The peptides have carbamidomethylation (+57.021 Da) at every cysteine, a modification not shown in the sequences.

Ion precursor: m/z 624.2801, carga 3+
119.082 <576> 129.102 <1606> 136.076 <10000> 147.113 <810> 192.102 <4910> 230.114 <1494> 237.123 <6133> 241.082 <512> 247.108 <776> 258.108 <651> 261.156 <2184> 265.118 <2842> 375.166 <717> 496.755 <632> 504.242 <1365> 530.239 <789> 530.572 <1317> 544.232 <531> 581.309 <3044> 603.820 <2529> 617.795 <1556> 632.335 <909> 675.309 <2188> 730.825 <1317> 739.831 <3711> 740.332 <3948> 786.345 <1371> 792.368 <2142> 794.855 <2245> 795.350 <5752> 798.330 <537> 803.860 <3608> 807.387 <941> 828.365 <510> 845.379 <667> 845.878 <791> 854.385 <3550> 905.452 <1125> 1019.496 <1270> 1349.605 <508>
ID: YTQEDNTNLCKNENK
How sure: high
Chemical formula: C75H119N23O31S; Precursor mass error: +1.2 ppm; Explained intensity: 78%; Backbone bonds with an ion: 12 of 14; Precursor neutral mass: 1869.818 Da; Stretches of unproven order: N6-T7, N12-E13
Peak assignments: immonium Y at 136.076 | a2 at 237.123 | y13-NH3 2+ at 795.350 | y12 2+ iso1 at 740.332 | y12 2+ at 739.831 | y13 2+ at 803.860 | y14 2+ at 854.385 | b2 at 265.118 | y13-H2O 2+ at 794.855 | y11 2+ at 675.309 | y2 at 261.156 | y6 at 792.368 | y1-H2O at 129.102 | y10 2+ at 617.795 | TQ internal at 230.114 | y4 at 504.242 | y12-H2O 2+ at 730.825 | y8 at 1019.496 | y7 at 905.452 | y5 at 632.335 | y1 at 147.113 | y14-NH3 2+ at 845.878 | b2-H2O at 247.108 | b3-H2O at 375.166 | y14-H2O 2+ at 845.379 | QE internal at 258.108 | y11 at 1349.605

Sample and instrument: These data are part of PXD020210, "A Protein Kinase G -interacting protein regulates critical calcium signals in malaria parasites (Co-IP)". Sample origin: Plasmodium berghei anka. Experimental condition: strain: ANKA; material: gametocytes; extract: anti-HA co-immunoprecipitation.